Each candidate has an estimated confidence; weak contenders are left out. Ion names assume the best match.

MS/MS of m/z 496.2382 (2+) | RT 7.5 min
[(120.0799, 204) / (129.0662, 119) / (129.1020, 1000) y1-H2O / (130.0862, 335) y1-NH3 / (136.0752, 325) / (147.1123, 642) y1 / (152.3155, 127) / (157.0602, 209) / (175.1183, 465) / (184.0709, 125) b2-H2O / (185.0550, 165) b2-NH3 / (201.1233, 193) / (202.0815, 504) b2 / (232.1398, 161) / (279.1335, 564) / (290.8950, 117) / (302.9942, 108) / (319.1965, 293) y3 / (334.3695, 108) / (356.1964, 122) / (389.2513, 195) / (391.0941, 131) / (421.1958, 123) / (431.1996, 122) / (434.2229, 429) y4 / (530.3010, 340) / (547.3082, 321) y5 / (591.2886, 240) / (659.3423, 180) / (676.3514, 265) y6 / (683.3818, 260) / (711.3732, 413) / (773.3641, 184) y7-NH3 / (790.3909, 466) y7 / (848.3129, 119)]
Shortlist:
1. SNNELDATK 99%
Calculated monoisotopic mass: 990.4618 Da; Matched intensity: 49%; Bonds covered: 6 of 8; Residues the ladder does not order: S1-N2, A7-T8

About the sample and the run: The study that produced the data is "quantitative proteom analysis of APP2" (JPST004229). Organism of origin: Arabidopsis thaliana. Enzyme: trypsin. Note that the data were acquired on Orbitrap Exploris 480 with HCD fragmentation.